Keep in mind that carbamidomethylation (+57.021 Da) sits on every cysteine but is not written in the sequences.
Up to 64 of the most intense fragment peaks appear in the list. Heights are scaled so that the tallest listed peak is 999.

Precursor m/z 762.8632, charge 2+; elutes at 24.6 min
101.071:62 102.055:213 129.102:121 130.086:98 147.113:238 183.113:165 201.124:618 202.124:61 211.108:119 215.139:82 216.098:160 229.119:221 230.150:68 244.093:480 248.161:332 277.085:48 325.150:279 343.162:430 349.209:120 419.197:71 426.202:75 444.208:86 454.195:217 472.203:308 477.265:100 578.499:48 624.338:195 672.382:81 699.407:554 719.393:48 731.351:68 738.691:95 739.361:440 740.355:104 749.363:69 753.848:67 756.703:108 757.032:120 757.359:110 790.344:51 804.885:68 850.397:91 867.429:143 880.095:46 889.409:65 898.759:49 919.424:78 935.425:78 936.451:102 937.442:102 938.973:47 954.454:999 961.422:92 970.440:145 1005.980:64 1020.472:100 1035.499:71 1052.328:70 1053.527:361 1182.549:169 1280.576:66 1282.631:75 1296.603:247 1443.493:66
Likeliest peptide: EVNEVSQN(+0.98)FQTTK
ID confidence: 0.98
Mods: deamidation on N8; Precursor error: +1.0 ppm; Explained intensity: 70%; Source protein: Protein Niban 1 (NIBAN1, Q9BZQ8); Protein positions: 372-384; Measured neutral mass: 1523.712 Da
Peak annotations: 101.071 = imm Q, 102.055 = a1, 129.102 = y1-18, 130.086 = y1-17, 147.113 = y1, 201.124 = a2, 211.108 = b2-18, 216.098 = int SQ, 229.119 = b2, 230.150 = y2-18, 244.093 = int NE, 248.161 = y2, 325.150 = b3-18, 343.162 = b3, 349.209 = y3, 444.208 = a4, 454.195 = b4-18, 472.203 = b4, 477.265 = y4, 624.338 = y5, 739.361 = y6, 753.848 = prec-18^2, 850.397 = y7-17, 867.429 = y7, 936.451 = y8-18, 937.442 = y8-17, 954.454 = y8, 1035.499 = y9-18, 1053.527 = y9, 1182.549 = y10, 1296.603 = y11

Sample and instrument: Derived from Homo sapiens. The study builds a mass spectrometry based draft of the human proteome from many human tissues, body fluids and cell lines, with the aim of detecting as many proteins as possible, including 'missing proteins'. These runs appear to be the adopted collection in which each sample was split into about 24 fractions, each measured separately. The sample was digested using trypsin. Ion dissociation was performed by HCD.